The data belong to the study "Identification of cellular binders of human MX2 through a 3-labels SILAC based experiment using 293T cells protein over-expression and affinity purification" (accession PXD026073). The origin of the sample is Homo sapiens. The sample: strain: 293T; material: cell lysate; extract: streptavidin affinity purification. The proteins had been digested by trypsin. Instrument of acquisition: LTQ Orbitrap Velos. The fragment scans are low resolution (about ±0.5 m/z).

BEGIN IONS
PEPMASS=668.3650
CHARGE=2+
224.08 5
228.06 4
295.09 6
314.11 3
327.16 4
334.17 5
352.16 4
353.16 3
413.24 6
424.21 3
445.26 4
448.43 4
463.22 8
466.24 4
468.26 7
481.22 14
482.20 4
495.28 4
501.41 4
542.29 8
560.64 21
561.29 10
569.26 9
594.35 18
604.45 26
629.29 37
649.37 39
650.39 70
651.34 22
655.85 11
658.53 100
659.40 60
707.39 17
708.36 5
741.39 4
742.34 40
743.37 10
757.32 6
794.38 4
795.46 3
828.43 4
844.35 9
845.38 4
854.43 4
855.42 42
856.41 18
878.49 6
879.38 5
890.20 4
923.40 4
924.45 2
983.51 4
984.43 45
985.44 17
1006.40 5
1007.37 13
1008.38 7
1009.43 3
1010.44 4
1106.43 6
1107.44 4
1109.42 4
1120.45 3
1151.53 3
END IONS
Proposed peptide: GASK[Label:13C(6)15N(2)]EILSEVER[Label:13C(6)15N(4)]
Probability correct: 99%
PTMs: a heavy SILAC label on K4 and a heavy SILAC label on R12 | Chemical formula: C43[13C]12H96N10[15N]6O21 | Precursor error: -0.5 ppm | Share of listed intensity explained: 43% | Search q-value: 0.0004 | Source protein: T-complex protein 1 subunit gamma (CCT3, P49368) | Protein positions: 378-389
Peak assignments:
314.11  y2
334.17  b4-H2O
352.16  b4
413.24  y3
463.22  b5-H2O
481.22  b5
482.20  b5 M+1
542.29  y4
560.64  y9(2+)
594.35  b6
604.45  y10(2+)
629.29  y5
707.39  b7
708.36  b7 M+1
742.34  y6
743.37  y6 M+1
794.38  b8
795.46  b8 M+1
855.42  y7
856.41  y7 M+1
923.40  b9
924.45  b9 M+1
984.43  y8
985.44  y8 M+1
1151.53  b11